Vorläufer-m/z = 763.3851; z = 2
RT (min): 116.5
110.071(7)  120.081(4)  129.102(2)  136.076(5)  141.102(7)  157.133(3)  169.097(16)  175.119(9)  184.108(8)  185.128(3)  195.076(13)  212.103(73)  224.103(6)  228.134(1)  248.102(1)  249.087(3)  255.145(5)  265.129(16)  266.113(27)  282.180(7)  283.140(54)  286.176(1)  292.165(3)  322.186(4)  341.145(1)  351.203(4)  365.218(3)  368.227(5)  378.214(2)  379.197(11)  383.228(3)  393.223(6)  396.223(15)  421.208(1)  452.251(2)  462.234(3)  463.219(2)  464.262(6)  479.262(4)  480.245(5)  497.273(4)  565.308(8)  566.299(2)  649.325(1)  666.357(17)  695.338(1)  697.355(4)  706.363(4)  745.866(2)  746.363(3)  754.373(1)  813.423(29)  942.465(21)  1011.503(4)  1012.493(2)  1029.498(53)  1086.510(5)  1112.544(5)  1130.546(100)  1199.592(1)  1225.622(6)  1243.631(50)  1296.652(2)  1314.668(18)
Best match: NPALTSEFTTAAFR
Assignment confidence: 0.99
Other contenders: n/a
PTMs: none
Calculated mass: 1524.7573 Da
Precursor mass error: -1.1 ppm
Share of listed intensity explained: 91%
Backbone bonds with an ion: 13 of 13
Order not shown by the fragments: none
Assignments:
110.071(7) [none]  120.081(4) [F immonium]  129.102(2) [none]  136.076(5) [none]  141.102(7) [int(PA-CO)]  157.133(3) [int(AL-CO)]  169.097(16) [int(PA)]  175.119(9) [y1]  184.108(8) [a2]  185.128(3) [int(AL)]  195.076(13) [b2-NH3]  212.103(73) [b2]  224.103(6) [none]  228.134(1) [none]  248.102(1) [none]  249.087(3) [none]  255.145(5) [a3]  265.129(16) [b3-H2O]  266.113(27) [b3-NH3]  282.180(7) [int(PAL)]  283.140(54) [b3]  286.176(1) [int(ALT)]  292.165(3) [none]  322.186(4) [y2]  341.145(1) [none]  351.203(4) [none]  365.218(3) [none]  368.227(5) [a4]  378.214(2) [b4-H2O]  379.197(11) [b4-NH3]  383.228(3) [int(PALT)]  393.223(6) [y3]  396.223(15) [b4]  421.208(1) [int(FTTA)]  452.251(2) [none]  462.234(3) [none]  463.219(2) [y8-NH3^2+]  464.262(6) [y4]  479.262(4) [b5-H2O]  480.245(5) [b5-NH3]  497.273(4) [b5]  565.308(8) [y5]  566.299(2) [none]  649.325(1) [y6-NH3]  666.357(17) [y6]  695.338(1) [b7-H2O]  697.355(4) [y13-H2O^2+]  706.363(4) [y13^2+]  745.866(2) [none]  746.363(3) [none]  754.373(1) [precursor-H2O^2+]  813.423(29) [y7]  942.465(21) [y8]  1011.503(4) [none]  1012.493(2) [none]  1029.498(53) [y9]  1086.510(5) [none]  1112.544(5) [y10-H2O]  1130.546(100) [y10]  1199.592(1) [none]  1225.622(6) [y11-H2O]  1243.631(50) [y11]  1296.652(2) [y12-H2O]  1314.668(18) [y12]

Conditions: Sample species: Aedes aegypti aegypti. Sample conditions: material: eggshell from mature ovarian follicles; extract: 6 M guanidine hydrochloride extraction, gel band; time: 4 days after blood meal. Protein digestion was performed with trypsin. MS instrument: Q Exactive Plus.